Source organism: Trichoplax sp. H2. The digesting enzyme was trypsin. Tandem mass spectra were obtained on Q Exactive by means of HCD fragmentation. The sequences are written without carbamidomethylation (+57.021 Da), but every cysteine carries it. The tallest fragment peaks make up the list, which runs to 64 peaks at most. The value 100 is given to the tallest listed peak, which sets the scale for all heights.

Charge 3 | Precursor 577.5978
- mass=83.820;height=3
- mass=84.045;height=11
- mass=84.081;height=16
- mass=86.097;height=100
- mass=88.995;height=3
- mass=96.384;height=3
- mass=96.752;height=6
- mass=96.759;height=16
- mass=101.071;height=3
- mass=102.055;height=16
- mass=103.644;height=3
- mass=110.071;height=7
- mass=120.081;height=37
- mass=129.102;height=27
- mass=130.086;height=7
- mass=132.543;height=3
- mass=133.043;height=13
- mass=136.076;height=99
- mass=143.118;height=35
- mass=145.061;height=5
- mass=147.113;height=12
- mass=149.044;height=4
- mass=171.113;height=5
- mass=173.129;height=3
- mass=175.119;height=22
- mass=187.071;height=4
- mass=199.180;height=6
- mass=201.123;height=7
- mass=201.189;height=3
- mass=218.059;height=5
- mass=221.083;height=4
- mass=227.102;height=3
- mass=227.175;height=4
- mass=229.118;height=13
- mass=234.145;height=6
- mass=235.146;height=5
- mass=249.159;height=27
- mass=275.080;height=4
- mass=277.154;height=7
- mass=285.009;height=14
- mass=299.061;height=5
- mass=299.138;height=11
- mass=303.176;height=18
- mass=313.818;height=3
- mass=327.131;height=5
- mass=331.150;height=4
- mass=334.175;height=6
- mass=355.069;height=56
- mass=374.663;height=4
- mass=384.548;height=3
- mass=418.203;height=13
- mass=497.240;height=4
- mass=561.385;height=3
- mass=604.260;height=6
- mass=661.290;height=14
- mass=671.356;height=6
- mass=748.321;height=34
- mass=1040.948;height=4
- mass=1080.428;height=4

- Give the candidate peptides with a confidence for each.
  GIYYLGCGVSGGEDGAR (prob. 99%)

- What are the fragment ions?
  86.097 [imm. L/I]; 136.076 [imm. Y]; 143.118 [a2]; 748.321 [y8]; 249.159 [internal-IY-CO]; 175.119 [y1]; 303.176 [y3]; 102.055 [imm. E]; 661.290 [y7]; 418.203 [y4]; 133.043 [imm. C(cam)]; 299.138 [internal-YY-CO]; 84.045 [imm. E-H2O]; 277.154 [internal-IY]; 334.175 [b3]; 604.260 [y6]; 171.113 [b2]; 218.059 [internal-GC]; 327.131 [internal-YY]; 145.061 [internal-SG]; 187.071 [internal-GE]; 374.663 [y8^2+]; 331.150 [y7^2+]; 497.240 [b4]; 275.080 [internal-GCG]

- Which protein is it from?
  6-phosphogluconate dehydrogenase, decarboxylating (TRIADDRAFT_64046, B3S0A8, Trichoplax adhaerens), residues 124 to 140.

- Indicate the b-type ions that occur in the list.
  b2, b3 and b4.

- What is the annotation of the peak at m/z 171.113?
  For m/z 171.113, the assignment is b2: the first 2 residues (GI), charge 1+.

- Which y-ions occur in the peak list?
  y1, y3, y4, y6, y7 and y8.